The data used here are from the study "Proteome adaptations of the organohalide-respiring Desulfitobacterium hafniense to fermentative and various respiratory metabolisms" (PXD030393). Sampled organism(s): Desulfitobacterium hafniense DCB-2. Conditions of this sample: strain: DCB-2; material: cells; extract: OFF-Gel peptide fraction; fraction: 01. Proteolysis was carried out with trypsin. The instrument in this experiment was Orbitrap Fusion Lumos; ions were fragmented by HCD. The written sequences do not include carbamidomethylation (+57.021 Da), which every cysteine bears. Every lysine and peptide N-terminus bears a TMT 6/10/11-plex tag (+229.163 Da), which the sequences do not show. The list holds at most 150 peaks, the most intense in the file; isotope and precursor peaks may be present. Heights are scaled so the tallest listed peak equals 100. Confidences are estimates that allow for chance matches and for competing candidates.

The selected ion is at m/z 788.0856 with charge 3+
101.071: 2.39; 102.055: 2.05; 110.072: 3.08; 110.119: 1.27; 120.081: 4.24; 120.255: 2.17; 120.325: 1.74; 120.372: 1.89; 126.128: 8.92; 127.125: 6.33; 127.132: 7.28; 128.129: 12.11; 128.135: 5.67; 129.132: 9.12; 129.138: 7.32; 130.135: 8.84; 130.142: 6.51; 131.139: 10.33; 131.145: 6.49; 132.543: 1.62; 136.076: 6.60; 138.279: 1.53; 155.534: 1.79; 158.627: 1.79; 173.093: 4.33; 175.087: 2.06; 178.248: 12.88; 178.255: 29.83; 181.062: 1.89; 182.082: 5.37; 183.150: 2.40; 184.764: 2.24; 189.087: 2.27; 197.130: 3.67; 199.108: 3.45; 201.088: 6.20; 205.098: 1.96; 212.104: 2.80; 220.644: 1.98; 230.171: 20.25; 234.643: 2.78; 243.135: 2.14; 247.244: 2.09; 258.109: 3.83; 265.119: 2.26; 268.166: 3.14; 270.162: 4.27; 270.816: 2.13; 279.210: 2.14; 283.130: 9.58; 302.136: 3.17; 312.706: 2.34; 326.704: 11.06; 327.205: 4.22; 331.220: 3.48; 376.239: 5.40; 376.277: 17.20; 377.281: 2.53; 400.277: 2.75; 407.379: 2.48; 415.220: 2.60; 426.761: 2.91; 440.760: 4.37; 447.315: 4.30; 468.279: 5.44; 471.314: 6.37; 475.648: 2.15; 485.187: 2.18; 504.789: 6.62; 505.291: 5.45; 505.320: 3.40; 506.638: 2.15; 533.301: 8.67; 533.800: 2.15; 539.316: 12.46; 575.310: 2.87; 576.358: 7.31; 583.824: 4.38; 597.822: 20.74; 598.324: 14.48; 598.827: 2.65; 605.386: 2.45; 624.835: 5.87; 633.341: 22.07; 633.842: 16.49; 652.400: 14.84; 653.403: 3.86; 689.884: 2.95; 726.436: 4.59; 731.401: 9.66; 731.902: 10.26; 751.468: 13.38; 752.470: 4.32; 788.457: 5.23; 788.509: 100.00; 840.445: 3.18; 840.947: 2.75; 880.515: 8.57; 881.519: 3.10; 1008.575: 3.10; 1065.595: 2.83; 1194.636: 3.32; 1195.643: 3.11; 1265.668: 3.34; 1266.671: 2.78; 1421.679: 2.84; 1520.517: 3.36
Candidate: THALVEQGEALTAELLSSTY
ID confidence: 99%
Also possible: none
Molecular formula: C101[13C]4H169N24[15N]O36
Precursor mass error: +3.5 ppm
Backbone bonds with an ion: 14 of 19
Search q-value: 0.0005
Species: Desulfitobacterium hafniense
Observed mass: 2361.235 Da
Ions assigned: Imm-Q (101.071), Imm-E (102.055), Imm-H (110.072), reporter (126.128), reporter (127.125), reporter (127.132), reporter (128.129), reporter (128.135), reporter (129.132), reporter (129.138), reporter (130.135), reporter (130.142), reporter (131.139), reporter (131.145), Imm-Y (136.076), int(TA) (173.093), y_1 (182.082), int(ST) (189.087), int(EA) (201.088), cleaved tag (230.171), b_2 2+ (234.643), int(EL) (243.135), int(EQ) (258.109), y_2-H2O (265.119), b_3 2+ (270.162), y_2 (283.130), int(TAE) (302.136), b_4 2+ (326.704), b_4 2+ iso1 (327.205), b_1 (331.220), b_5 2+ (376.239), int(EALT) (415.220), b_6 2+ (440.760), b_2 (468.279), b_7 2+ (504.789), b_7 2+ iso1 (505.291), b_8 2+ (533.301), b_8 2+ iso1 (533.800), b_3 (539.316), b_9 2+ (597.822), b_9 2+ iso1 (598.324), b_9 2+ iso2 (598.827), b_10 2+ (633.341), b_10 2+ iso1 (633.842), b_4 (652.400), b_4 iso1 (653.403), b_11 2+ (689.884), b_12-H2O 2+ (731.401), b_12-H2O 2+ iso1 (731.902), b_5 (751.468), b_5 iso1 (752.470), b_14 2+ (840.445), b_14 2+ iso1 (840.947), b_6 (880.515), b_6 iso1 (881.519), b_7 (1008.575), b_8 (1065.595), b_9 (1194.636), b_9 iso1 (1195.643), b_10 (1265.668), b_10 iso1 (1266.671)